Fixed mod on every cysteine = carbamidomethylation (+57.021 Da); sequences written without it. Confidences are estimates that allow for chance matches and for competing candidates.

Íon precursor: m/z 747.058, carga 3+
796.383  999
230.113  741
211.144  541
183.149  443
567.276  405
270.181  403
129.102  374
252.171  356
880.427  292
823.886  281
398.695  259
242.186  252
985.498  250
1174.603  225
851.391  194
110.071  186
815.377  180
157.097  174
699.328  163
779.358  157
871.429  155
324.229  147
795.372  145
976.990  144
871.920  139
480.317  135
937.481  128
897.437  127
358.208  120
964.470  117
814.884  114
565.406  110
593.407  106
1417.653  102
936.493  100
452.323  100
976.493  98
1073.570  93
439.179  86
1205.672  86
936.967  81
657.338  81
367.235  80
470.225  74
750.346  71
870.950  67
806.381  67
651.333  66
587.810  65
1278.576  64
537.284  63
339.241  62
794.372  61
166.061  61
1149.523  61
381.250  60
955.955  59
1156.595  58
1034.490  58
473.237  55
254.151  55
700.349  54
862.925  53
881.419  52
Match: [Formyl]-KIPLLGPTLEDHTPPEDKPN
Confidence in the match: 80%
Other possibilities: K[Formyl]IPLLGPTLEDHTPPEDKPN 5%
Too few site-determining ions to place the modification firmly.
Ion assignments under the best match:
796.38	y7
230.11	y2
211.14	internal IP
183.15	internal IP-CO
567.28	internal PPEDK
270.18	b2
129.10	a1
252.17	b2-H2O
880.43	y16 2+
823.89	y15 2+
398.70	y7 2+
242.19	a2
985.50	y18 2+
110.07	Imm-H
815.38	y15-NH3 2+
157.10	b1
699.33	y6
779.36	y7-NH3
871.43	y16-H2O 2+
324.23	internal IPL
795.37	y14 2+
976.99	y18-NH3 2+
871.92	y16-NH3 2+
480.32	b4
897.44	y8
358.21	y3
814.88	y15-H2O 2+
565.41	a5
593.41	b5
452.32	a4
976.49	y18-H2O 2+
439.18	internal PPED
1205.67	b11
936.97	y17 2+
657.34	y18 3+
367.24	b3
470.23	internal PEDK
1278.58	y11
339.24	a3
1149.52	y10
381.25	internal PLLG
1034.49	y9
473.24	y4

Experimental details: Sample from Saccharomyces cerevisiae. Sample conditions: material: mitochondria. The digestion used trypsin. The mass spectrometer was Orbitrap Exploris 480.